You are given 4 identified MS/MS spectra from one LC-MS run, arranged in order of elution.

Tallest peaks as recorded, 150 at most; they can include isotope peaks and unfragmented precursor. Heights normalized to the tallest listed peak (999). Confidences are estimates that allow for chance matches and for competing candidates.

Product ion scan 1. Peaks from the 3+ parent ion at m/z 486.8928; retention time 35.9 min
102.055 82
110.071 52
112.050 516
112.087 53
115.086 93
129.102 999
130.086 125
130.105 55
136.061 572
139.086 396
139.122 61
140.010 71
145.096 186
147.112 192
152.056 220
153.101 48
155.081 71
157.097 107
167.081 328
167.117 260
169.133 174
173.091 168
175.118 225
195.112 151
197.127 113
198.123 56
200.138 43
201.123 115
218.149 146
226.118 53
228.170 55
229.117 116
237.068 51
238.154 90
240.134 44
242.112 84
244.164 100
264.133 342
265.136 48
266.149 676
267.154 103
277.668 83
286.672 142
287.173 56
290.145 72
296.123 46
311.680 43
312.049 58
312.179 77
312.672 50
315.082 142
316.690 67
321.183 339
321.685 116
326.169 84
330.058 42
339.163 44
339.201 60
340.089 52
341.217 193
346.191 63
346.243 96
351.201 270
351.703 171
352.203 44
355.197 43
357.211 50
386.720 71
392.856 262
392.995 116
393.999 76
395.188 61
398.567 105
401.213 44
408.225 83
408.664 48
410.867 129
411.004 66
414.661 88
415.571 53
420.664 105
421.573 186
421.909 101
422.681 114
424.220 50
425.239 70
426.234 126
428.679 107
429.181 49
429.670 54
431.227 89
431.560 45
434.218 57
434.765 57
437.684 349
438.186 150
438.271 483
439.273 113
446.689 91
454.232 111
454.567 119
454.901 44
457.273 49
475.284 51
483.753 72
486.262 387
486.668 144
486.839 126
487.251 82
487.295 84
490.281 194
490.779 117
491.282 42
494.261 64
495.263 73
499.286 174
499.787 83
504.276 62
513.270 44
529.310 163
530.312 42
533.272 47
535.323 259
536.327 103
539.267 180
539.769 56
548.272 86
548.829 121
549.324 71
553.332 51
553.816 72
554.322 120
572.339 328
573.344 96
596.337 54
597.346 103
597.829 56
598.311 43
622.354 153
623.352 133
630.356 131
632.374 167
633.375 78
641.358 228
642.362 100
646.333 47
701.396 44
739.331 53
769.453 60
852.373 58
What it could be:
- S[Phospho]PVEVKS[Phospho]PEKAK (very high, 99%)
Precursor mass error: -0.2 ppm
Source protein: Neurofilament heavy polypeptide (Nefh, P16884)
Neutral mass: 1457.657 Da
Fragment assignments: 102.055 imm. E, 129.102 y(1)-H2O, 130.086 y(1)-NH3, 130.105 y(1)-H2O 13C, 140.010 a(1), 147.112 y(1), 167.081 b(2)-H3PO4, 200.138 y(2)-H2O, 201.123 y(2)-NH3, 218.149 y(2), 266.149 b(3)-H3PO4, 267.154 b(3)-H3PO4 13C, 277.668 y(5)-H2O 2+, 286.672 y(5) 2+, 287.173 y(5) 2+ 13C, 311.680 b(6)-H3PO4 2+, 321.183 y(6)-H3PO4 2+, 321.685 y(6)-H3PO4 2+ 13C, 326.169 int. PVE, 339.201 int. EVK-H2O, 346.243 y(3), 355.197 int. PEK, 357.211 int. EVK, 395.188 b(4)-H3PO4, 425.239 int. PVEV, 426.234 int. PEKA, 431.227 y(11) 3+, 431.560 y(11) 3+ 13C, 434.218 y(7) 2+, 434.765 y(8)-H3PO4 2+, 454.232 precursor-H3PO4 3+, 454.567 precursor-H3PO4 3+ 13C, 454.901 precursor-H3PO4 3+ 13C2, 457.273 y(4)-H2O, 475.284 y(4), 483.753 y(8) 2+, 494.261 b(5)-H3PO4, 499.286 y(9)-H3PO4 2+, 499.787 y(9)-H3PO4 2+ 13C, 539.267 y(9)-H2O 2+, 539.769 y(9)-H2O 2+ 13C, 548.272 y(9) 2+, 553.332 int. PVEVK, 554.322 y(5)-H2O, 572.339 y(5), 573.344 y(5) 13C, 597.346 y(11)-H3PO4 2+, 622.354 b(6)-H3PO4, 641.358 y(6)-H3PO4, 642.362 y(6)-H3PO4 13C, 646.333 y(11) 2+, 739.331 y(6), 769.453 y(7)-H3PO4

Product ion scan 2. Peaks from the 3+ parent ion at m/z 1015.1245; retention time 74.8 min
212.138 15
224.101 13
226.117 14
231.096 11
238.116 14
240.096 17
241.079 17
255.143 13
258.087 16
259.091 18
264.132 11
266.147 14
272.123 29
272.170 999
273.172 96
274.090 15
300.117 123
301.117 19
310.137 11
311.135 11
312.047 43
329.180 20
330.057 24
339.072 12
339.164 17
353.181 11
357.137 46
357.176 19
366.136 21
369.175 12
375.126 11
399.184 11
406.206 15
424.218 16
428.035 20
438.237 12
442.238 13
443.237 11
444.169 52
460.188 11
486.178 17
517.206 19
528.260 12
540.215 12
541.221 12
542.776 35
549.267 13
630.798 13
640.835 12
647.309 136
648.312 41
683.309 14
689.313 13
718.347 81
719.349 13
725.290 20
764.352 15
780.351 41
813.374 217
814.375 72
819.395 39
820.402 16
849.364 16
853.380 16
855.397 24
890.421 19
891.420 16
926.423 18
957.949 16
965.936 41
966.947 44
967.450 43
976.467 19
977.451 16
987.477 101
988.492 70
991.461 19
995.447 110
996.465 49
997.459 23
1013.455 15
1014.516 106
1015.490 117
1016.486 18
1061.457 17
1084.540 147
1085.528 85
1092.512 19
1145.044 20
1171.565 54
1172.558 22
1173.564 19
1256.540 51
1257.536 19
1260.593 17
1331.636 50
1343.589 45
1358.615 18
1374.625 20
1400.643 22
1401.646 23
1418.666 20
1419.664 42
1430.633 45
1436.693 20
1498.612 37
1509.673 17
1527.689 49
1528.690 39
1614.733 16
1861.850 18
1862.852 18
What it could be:
- AAKPC[Carbamidomethyl]PTEAS[Phospho]PPAASPSGDSPPATAPYDPR (high, 95%)
Precursor mass error: +2.8 ppm
Neutral mass: 3042.352 Da
Fragment assignments: 231.096 int. TE, 255.143 y(2)-NH3, 258.087 int. PC[Carbamidomethyl], 266.147 int. PPA, 272.123 int. SPS, 272.170 y(2), 273.172 y(2) 13C, 300.117 int. DSP, 301.117 int. DSP 13C, 353.181 int. SPPA, 357.137 int. PSGD, 399.184 int. PTEA, 424.218 int. PPAAS, 444.169 int. PSGDS, 528.260 b(5), 541.221 int. PSGDSP, 542.776 y(10) 2+, 630.798 b(13)-H3PO4 2+, 647.309 y(5), 648.312 y(5) 13C, 718.347 y(6), 719.349 y(6) 13C, 764.352 y(15) 2+, 819.395 y(7), 820.402 y(7) 13C, 855.397 b(8), 890.421 y(8), 891.420 y(8) 13C, 926.423 b(9), 966.947 y(20)-H2O 2+, 967.450 y(20)-H2O 2+ 13C, 987.477 y(9), 995.447 b(10)-H3PO4, 1084.540 y(10), 1092.512 b(11)-H3PO4, 1171.565 y(11), 1260.593 b(13)-H3PO4, 1331.636 b(14)-H3PO4, 1343.589 y(13), 1418.666 b(15)-H3PO4, 1430.633 y(14), 1498.612 b(15)-H2O, 1509.673 y(15)-H2O, 1527.689 y(15), 1528.690 y(15) 13C, 1614.733 y(16), 1861.850 b(20)-H3PO4, 1862.852 b(20)-H3PO4 13C

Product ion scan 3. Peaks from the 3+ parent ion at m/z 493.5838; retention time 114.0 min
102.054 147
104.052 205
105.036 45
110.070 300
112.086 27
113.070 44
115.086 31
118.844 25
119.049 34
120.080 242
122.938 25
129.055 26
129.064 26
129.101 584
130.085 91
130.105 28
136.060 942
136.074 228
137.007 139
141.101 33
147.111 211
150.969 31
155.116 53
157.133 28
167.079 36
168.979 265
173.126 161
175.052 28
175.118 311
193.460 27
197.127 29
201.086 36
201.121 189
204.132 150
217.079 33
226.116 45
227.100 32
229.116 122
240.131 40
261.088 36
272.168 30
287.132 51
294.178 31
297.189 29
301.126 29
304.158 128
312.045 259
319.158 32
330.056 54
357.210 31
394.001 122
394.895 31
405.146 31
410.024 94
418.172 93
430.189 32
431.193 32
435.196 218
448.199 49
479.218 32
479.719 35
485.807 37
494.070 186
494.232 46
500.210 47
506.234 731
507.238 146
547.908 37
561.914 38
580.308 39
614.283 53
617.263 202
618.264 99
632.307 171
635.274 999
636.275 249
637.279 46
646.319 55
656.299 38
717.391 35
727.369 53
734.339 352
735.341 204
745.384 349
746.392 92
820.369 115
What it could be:
- VKEGMSIVEAMER (very high, 98%)
Precursor mass error: +1.8 ppm
Neutral mass: 1477.730 Da
Fragment assignments: 102.054 imm. E, 104.052 imm. M, 112.086 imm. R-NH3, 175.118 y(1), 287.132 y(2)-NH3, 304.158 y(2), 357.210 b(3), 418.172 y(3)-NH3, 431.193 int. VEAM, 435.196 y(3), 506.234 y(4), 507.238 y(4) 13C, 617.263 y(5)-H2O, 618.264 y(5)-H2O 13C, 632.307 b(6), 635.274 y(5), 636.275 y(5) 13C, 637.279 y(5) 13C2, 717.391 a(7), 727.369 b(7)-H2O, 734.339 y(6), 735.341 y(6) 13C, 745.384 b(7), 746.392 b(7) 13C

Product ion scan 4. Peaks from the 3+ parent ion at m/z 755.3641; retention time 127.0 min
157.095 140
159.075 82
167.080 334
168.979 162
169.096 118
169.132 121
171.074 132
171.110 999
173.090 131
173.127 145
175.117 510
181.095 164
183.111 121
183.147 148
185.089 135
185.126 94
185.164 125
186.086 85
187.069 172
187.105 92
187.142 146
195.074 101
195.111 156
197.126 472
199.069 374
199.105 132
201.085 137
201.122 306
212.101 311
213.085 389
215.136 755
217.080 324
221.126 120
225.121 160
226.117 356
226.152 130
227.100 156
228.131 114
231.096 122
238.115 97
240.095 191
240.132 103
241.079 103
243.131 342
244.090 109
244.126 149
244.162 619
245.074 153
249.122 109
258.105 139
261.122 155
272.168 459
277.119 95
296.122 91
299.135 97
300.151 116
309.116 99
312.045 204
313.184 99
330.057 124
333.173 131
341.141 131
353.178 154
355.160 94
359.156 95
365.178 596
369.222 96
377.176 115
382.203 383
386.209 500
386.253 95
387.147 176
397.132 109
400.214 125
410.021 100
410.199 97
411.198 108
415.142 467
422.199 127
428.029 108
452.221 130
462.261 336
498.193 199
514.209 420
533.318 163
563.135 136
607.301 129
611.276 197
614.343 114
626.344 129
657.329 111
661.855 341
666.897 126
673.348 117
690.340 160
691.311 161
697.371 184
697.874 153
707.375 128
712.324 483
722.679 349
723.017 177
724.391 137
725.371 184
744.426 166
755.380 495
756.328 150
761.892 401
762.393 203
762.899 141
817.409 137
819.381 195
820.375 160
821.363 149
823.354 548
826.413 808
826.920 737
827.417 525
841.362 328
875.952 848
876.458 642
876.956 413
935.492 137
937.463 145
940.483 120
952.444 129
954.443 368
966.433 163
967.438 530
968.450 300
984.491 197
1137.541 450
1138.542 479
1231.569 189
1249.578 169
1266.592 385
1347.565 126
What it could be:
- VAEQTFIKDDYLETLSS[Phospho]PK (high, 85%)
- VAEQTFIKDDYLETLS[Phospho]SPK (very low, 5%)
- VAEQTFIKDDYLETIS[Phospho]SPK (very low, 5%)
Precursor mass error: +1.9 ppm
Neutral mass: 2263.070 Da
Fragment assignments under the best match: 157.095 y(3)-H3PO4 2+, 171.110 b(2), 226.152 y(2)-H2O, 244.162 y(2), 300.151 b(3), 313.184 y(3)-H3PO4, 400.214 y(4)-H3PO4, 410.199 b(4)-H2O, 498.193 y(4), 611.276 y(5), 614.343 y(6)-H3PO4, 712.324 y(6), 823.354 y(7)-H2O, 841.362 y(7), 954.443 y(8), 1249.578 y(11)-H3PO4, 1347.565 y(11)

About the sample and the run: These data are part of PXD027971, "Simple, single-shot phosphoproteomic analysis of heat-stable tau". The study's record names Macaca mulatta and Rattus norvegicus. Cleavage enzyme: trypsin. Instrument | Q Exactive.